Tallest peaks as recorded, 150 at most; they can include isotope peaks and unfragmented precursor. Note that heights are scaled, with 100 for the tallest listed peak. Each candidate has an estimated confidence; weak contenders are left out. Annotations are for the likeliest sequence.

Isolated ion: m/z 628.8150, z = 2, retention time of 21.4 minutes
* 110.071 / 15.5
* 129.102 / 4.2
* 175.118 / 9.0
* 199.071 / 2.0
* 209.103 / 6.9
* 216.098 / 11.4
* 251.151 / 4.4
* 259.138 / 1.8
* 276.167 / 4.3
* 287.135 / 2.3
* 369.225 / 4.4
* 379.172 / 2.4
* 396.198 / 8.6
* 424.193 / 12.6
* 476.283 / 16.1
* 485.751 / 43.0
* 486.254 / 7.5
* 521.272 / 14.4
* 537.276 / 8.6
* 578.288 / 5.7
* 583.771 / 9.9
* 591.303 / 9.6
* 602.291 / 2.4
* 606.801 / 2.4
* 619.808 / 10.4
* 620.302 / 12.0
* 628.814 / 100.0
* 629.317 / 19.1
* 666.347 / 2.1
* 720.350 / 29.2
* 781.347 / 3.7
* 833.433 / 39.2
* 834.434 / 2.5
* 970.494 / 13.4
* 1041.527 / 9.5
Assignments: 175.118 y1 +R, 276.167 y2 +T, 476.283 y4 +TV, 591.303 y5 +D, 720.350 y6 +E, 833.433 y7 +L, 970.494 y8 +H, 485.751 y8 2+, 1041.527 y9 +A, 521.272 y9 2+, 578.288 y10 2+ +N, 216.098 b2 +TN, 287.135 b3 +A, 424.193 b4 +H, 537.276 b5 +L, 781.347 b7 +ED, 199.071 b2-NH3, 259.138 a3, 396.198 a4, 619.808 precursor-H2O 2+, 620.302 precursor-NH3 2+, 628.814 precursor 2+, 209.103 internal AH, 251.151 internal HL, 110.071 H immonium, 486.254 y8 2+ isotope, 629.317 precursor 2+ isotope, 834.434 y7 isotope
Sequences that fit:
#1 TNAHLEDTVTR	very high
PTMs: none; Elemental formula: C51H85N17O20; Theoretical neutral mass: 1255.6157 Da; Precursor mass error: -0.2 ppm; Cleavages seen: 9 of 10; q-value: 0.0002

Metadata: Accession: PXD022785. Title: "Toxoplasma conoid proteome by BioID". The analysed material came from Toxoplasma gondii RH. The study sought to identify conoid-associated proteins in Toxoplasma gondii tachyzoites by proximity biotinylation (BioID). Three apical bait proteins (SAS6L, RNG2, MORN3) were fused to the biotin ligase BirA*, and streptavidin-enriched proteins were compared with those from the untagged parental line by label-free spectral counting. Experimental condition: strain: RH Δku80 TATi; material: tachyzoites; treatment: biotin; dose: 150 µM; time: 24 h; medium: ED1 medium in human foreskin fibroblasts; extract: streptavidin pulldown. Protease for the digest: trypsin. MS instrument: Q Exactive.